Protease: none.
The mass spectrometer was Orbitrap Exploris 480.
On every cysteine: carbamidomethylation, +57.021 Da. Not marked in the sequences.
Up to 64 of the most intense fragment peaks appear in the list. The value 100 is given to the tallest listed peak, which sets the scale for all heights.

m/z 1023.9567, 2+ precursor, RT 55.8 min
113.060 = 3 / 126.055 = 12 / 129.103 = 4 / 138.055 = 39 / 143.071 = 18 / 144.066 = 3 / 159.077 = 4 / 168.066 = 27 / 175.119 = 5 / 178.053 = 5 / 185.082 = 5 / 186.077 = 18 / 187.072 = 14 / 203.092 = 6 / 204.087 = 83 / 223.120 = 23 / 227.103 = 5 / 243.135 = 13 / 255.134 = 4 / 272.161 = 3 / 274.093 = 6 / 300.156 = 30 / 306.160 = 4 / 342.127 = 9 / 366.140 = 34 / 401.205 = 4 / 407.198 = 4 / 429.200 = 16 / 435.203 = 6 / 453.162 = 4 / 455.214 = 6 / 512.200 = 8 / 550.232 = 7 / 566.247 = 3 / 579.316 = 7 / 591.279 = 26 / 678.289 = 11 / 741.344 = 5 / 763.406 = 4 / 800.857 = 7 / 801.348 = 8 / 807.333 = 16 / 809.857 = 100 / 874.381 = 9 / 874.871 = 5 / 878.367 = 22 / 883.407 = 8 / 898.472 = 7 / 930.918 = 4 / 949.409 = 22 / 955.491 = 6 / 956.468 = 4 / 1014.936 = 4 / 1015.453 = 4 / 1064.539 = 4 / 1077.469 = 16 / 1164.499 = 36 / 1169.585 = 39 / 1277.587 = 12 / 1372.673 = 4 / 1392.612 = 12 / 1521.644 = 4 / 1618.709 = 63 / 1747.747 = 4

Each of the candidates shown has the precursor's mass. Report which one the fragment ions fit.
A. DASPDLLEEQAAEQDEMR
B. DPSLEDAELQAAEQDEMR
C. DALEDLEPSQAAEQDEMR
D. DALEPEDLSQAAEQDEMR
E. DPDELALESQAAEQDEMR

The peptide is DALEPEDLSQAAEQDEMR (D).

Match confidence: near certain, 99%
Interpreted peaks:
809.857: y14 2+
1618.709: y14
1164.499: y10
300.156: b3
949.409: y8
878.367: y7
1077.469: y9
807.333: y6
429.200: b4
187.072: b2
243.135: int. LE
1392.612: y12
1277.587: y11
678.289: y5
874.381: y15 2+
883.407: b8
801.348: y14-NH3 2+
800.857: y14-H2O 2+
550.232: y4
455.214: int. PEDL
435.203: y3
227.103: int. EP
175.119: y1
306.160: y2
159.077: a2
930.918: y16 2+
1747.747: y15
401.205: a4
1521.644: y13
272.161: a3